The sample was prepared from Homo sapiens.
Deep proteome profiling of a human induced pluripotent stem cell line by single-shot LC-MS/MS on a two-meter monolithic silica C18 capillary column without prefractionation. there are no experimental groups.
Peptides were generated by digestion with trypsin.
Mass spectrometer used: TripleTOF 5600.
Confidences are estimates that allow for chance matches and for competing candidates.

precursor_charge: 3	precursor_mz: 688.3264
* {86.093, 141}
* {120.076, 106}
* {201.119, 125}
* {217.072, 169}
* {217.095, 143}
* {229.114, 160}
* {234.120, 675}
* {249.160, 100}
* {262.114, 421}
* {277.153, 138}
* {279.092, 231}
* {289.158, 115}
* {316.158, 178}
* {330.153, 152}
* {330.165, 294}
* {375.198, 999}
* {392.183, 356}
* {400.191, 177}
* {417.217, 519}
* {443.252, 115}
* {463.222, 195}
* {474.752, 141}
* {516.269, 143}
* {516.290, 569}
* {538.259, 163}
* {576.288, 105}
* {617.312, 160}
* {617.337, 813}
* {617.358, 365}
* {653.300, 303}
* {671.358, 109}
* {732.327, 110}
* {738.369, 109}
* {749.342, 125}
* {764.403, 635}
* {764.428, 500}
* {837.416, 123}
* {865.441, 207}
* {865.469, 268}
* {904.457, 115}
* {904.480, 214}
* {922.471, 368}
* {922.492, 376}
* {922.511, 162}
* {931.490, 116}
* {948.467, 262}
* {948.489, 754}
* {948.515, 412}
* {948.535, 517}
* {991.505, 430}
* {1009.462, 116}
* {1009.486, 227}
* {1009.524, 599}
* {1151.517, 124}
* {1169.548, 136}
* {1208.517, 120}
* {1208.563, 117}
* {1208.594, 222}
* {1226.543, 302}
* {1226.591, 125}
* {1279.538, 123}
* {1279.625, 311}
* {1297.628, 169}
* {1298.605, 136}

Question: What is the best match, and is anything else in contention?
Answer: NFLYDIAGC(cam)SGTFTVQNR 0.99

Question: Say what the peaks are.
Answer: y2 +NR 289.158; y3 +Q 417.217; y4 +V 516.290; y5 +T 617.337; y6 +F 764.403; y7 +T 865.441; y8 +G 922.471; y9 +S 1009.524; y10 +C(cam) 1169.548; y11 +G 1226.543; b2 +NF 262.114; b3 +L 375.198; b4 +Y 538.259; b5 +D 653.300; b7 +IA 837.416; y3-NH3 400.191; y8-H2O 904.457; y9-H2O 991.505; y10-H2O 1151.517; y11-H2O 1208.563; b6-NH3 749.342; a2 234.120; int(LY-CO) 249.160; int(LY) 277.153; int(LYD) 392.183

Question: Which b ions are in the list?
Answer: b2, b3, b4, b5 and b7.

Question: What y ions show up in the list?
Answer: y2, y3, y4, y5, y6, y7, y8, y9, y10 and y11.

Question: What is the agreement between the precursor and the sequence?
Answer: Theory gives m/z 688.3266; the error is then -0.2 ppm.